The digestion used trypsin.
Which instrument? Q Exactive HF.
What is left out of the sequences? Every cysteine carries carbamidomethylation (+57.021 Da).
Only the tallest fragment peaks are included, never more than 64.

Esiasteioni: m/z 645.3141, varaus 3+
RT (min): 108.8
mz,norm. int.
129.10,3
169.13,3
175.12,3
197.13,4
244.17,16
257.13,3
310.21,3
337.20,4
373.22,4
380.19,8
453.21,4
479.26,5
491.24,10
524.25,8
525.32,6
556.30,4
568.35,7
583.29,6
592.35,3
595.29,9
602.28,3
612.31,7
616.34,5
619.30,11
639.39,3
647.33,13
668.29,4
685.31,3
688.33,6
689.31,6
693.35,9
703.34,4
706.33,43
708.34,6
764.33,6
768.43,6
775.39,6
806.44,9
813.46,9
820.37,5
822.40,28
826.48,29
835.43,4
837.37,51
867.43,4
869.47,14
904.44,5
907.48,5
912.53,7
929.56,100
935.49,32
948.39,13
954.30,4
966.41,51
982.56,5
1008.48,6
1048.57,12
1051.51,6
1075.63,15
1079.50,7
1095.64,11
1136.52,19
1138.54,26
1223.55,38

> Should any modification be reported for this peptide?
None to report.

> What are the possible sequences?
AANAGGVAVSGLEMSQNAMR
Match probability: 99%

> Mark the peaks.
175.12 y1
257.13 b3
491.24 y4
524.25 b7-NH3
595.29 b8-NH3
602.28 y5-NH3
612.31 b8
619.30 y5
688.33 y6-H2O
689.31 y6-NH3
706.33 y6
837.37 y7
948.39 y8-H2O
966.41 y8
1079.50 y9
1136.52 y10
1223.55 y11

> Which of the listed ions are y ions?
y1, y4, y5, y6, y7, y8, y9, y10 and y11.